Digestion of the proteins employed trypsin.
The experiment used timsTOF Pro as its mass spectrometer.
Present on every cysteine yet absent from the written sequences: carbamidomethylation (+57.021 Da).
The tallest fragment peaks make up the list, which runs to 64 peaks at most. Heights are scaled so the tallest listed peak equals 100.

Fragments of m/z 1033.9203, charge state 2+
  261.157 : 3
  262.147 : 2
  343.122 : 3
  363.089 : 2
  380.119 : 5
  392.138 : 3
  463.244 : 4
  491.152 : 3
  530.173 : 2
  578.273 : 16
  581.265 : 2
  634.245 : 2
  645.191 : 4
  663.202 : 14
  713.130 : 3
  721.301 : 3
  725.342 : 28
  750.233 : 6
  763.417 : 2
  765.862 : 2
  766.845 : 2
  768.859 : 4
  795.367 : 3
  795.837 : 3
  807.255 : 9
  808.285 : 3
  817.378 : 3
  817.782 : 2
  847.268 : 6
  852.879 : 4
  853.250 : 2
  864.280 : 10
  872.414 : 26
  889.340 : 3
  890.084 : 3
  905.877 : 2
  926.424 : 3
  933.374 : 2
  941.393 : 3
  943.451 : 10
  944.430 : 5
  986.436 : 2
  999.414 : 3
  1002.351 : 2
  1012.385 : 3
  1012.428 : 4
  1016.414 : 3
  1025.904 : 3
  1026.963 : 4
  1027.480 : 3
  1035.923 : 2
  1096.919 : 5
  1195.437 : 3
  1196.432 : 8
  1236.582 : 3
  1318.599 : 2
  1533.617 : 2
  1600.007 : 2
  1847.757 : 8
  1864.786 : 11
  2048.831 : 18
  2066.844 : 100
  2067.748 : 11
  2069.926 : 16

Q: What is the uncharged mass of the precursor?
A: 2065.826 Da, i.e. (m/z − 1.00728) × 2.

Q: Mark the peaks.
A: 2066.844 p, 725.342 y6, 872.414 y7, 578.273 y5, 663.202 b6, 1864.786 y17, 864.280 b9, 943.451 y8, 807.255 b8, 1847.757 y17-17, 847.268 b9-17, 750.233 b7, 852.879 y16^2, 463.244 y4, 645.191 b6-18, 491.152 b4, 1195.437 b12, 926.424 y8-17, 530.173 b5-18

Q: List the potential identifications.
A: DSCQGDSGGPYAFFDTQSK
Probability: 99%

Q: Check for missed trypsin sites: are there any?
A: Zero missed sites.

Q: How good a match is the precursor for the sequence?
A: Referenced to the computed m/z of 1033.9235, the error is -3.0 ppm.

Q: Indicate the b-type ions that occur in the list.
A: b4, b6, b7, b8, b9 and b12.